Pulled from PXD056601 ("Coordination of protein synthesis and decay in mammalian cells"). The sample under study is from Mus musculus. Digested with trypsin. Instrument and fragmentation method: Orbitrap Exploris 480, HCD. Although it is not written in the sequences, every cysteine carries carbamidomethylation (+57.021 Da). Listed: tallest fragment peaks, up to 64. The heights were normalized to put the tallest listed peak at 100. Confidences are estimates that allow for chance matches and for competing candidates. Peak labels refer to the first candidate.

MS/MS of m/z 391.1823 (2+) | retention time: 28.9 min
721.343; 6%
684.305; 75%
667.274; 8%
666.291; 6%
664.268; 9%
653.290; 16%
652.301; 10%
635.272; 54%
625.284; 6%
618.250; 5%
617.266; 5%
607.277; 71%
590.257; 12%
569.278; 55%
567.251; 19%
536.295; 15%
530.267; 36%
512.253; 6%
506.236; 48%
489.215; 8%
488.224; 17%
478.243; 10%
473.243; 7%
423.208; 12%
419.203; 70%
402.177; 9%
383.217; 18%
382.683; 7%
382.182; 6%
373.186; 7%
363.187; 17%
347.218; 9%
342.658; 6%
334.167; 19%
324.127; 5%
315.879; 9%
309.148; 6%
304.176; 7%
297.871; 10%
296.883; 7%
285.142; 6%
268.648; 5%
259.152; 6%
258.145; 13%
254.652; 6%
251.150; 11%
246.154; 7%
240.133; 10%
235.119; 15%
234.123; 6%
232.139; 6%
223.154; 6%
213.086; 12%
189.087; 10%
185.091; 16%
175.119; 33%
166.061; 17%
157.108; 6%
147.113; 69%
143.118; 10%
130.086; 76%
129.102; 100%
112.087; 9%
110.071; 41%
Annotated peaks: 684.305 -> y6+, 569.278 -> y5+, 110.071 -> immonium H, 175.119 -> y1+, 383.217 -> y3+, 185.091 -> a2+, 213.086 -> b2+, 112.087 -> immonium R-NH3, 667.274 -> y6-NH3+, 246.154 -> y2+, 285.142 -> y5++, 666.291 -> y6-H2O+, 512.253 -> y4+, 382.182 -> parent-H2O++, 157.108 -> y1-H2O+, 342.658 -> y6++, 324.127 -> int GEH
Candidate peptides:
  PDGEHAR [confident]
Mods: none | Formula: C31H48N12O12 | Protein match: Heterogeneous nuclear ribonucleoprotein M (Hnrnpm, Q9D0E1) | Location: 147-153 | Order taken from the database: none